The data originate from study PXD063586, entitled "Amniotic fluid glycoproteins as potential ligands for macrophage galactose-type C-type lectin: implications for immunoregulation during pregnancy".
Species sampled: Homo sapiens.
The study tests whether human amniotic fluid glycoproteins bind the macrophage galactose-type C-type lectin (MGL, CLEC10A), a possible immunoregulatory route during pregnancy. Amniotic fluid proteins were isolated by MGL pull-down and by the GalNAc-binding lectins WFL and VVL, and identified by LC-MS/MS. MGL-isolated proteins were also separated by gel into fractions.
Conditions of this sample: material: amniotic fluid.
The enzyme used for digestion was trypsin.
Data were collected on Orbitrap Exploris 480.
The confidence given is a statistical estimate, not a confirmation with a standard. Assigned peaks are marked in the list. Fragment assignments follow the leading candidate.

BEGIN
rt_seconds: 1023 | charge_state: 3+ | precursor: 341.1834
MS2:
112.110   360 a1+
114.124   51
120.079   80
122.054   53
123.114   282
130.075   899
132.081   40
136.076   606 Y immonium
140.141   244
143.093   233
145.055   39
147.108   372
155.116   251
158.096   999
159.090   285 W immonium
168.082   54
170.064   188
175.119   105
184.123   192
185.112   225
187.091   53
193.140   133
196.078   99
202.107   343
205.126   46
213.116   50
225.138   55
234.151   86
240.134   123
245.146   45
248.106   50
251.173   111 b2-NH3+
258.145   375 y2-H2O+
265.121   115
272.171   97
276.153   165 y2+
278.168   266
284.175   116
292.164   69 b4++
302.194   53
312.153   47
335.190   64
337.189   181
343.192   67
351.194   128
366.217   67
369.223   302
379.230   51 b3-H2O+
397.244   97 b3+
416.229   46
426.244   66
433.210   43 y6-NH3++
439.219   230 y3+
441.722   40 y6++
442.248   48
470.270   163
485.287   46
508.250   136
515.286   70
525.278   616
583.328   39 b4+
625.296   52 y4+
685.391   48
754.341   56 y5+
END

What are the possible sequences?
(+26.02)-IKEWYEK
How sure: strong, 85%